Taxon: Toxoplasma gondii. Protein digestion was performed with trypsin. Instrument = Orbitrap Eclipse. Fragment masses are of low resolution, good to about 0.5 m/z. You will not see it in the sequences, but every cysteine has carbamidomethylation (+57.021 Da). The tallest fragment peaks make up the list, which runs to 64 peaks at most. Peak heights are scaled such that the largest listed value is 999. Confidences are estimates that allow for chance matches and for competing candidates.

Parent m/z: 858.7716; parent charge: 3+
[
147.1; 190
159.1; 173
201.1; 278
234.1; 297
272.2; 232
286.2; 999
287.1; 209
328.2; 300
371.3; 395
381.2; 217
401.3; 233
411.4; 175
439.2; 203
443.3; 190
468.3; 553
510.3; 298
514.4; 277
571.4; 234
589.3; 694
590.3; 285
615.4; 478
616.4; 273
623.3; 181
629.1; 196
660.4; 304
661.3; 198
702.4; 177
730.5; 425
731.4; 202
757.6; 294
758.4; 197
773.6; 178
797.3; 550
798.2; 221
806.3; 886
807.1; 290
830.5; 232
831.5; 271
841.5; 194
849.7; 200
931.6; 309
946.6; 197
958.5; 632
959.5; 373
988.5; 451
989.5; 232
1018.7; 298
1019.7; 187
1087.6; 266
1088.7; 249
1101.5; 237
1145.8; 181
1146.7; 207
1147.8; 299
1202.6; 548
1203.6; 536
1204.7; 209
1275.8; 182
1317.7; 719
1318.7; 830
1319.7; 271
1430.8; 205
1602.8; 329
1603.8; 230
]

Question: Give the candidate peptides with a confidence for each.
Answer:
* SAVSSSLSSSAPPPFAIGTGLAPTDEK (99%)

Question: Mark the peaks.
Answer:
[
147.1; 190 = y1
159.1; 173 = b2
201.1; 278 = unassigned
234.1; 297 = unassigned
272.2; 232 = unassigned
286.2; 999 = unassigned
287.1; 209 = unassigned
328.2; 300 = unassigned
371.3; 395 = unassigned
381.2; 217 = unassigned
401.3; 233 = unassigned
411.4; 175 = unassigned
439.2; 203 = unassigned
443.3; 190 = unassigned
468.3; 553 = unassigned
510.3; 298 = unassigned
514.4; 277 = unassigned
571.4; 234 = unassigned
589.3; 694 = y5
590.3; 285 = y5 iso1
615.4; 478 = unassigned
616.4; 273 = unassigned
623.3; 181 = unassigned
629.1; 196 = unassigned
660.4; 304 = y6 or y13^2
661.3; 198 = unassigned
702.4; 177 = unassigned
730.5; 425 = unassigned
731.4; 202 = unassigned
757.6; 294 = y15^2
758.4; 197 = unassigned
773.6; 178 = y7
797.3; 550 = unassigned
798.2; 221 = unassigned
806.3; 886 = y16^2 or b9
807.1; 290 = unassigned
830.5; 232 = y8
831.5; 271 = unassigned
841.5; 194 = y17^2
849.7; 200 = unassigned
931.6; 309 = y9
946.6; 197 = b11-18
958.5; 632 = unassigned
959.5; 373 = unassigned
988.5; 451 = y10
989.5; 232 = y10 iso1
1018.7; 298 = unassigned
1019.7; 187 = unassigned
1087.6; 266 = unassigned
1088.7; 249 = unassigned
1101.5; 237 = y11
1145.8; 181 = unassigned
1146.7; 207 = unassigned
1147.8; 299 = unassigned
1202.6; 548 = unassigned
1203.6; 536 = unassigned
1204.7; 209 = unassigned
1275.8; 182 = unassigned
1317.7; 719 = unassigned
1318.7; 830 = unassigned
1319.7; 271 = unassigned
1430.8; 205 = unassigned
1602.8; 329 = unassigned
1603.8; 230 = unassigned
]